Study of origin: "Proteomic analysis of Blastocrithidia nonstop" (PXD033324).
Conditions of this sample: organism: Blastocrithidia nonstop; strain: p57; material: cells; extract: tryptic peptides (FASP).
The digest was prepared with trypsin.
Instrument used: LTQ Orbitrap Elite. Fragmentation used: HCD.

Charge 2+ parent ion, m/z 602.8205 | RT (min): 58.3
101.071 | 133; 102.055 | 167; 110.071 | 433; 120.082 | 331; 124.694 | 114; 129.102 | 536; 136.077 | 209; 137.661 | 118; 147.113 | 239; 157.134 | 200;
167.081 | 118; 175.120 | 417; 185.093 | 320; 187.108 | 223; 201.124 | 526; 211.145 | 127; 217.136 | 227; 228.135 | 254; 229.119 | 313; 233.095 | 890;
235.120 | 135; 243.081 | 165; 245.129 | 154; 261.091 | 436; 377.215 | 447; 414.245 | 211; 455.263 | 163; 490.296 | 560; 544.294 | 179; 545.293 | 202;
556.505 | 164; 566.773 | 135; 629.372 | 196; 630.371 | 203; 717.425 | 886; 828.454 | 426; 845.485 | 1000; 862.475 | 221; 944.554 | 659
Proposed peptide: EMVQNIITTR
Certainty: almost certain
Mods: none | Calculated mass: 1203.6282 Da | Precursor mass error: -1.4 ppm | Intensity explained: 55% | Bonds covered: 6 of 9 | Residues the ladder does not order: E1-M2, N5-I6
Peak identities:
101.071 | 133 (imm. Q); 102.055 | 167 (a1); 110.071 | 433 (?); 120.082 | 331 (?); 124.694 | 114 (?); 129.102 | 536 (?); 136.077 | 209 (?); 137.661 | 118 (?); 147.113 | 239 (?); 157.134 | 200 (?);
167.081 | 118 (?); 175.120 | 417 (y1); 185.093 | 320 (?); 187.108 | 223 (?); 201.124 | 526 (?); 211.145 | 127 (?); 217.136 | 227 (?); 228.135 | 254 (internal VQ); 229.119 | 313 (?); 233.095 | 890 (a2);
235.120 | 135 (?); 243.081 | 165 (b2-H2O); 245.129 | 154 (?); 261.091 | 436 (b2); 377.215 | 447 (y3); 414.245 | 211 (y7-H2O++); 455.263 | 163 (internal VQNI); 490.296 | 560 (y4); 544.294 | 179 (?); 545.293 | 202 (?);
556.505 | 164 (?); 566.773 | 135 (?); 629.372 | 196 (?); 630.371 | 203 (?); 717.425 | 886 (y6); 828.454 | 426 (y7-NH3); 845.485 | 1000 (y7); 862.475 | 221 (?); 944.554 | 659 (y8)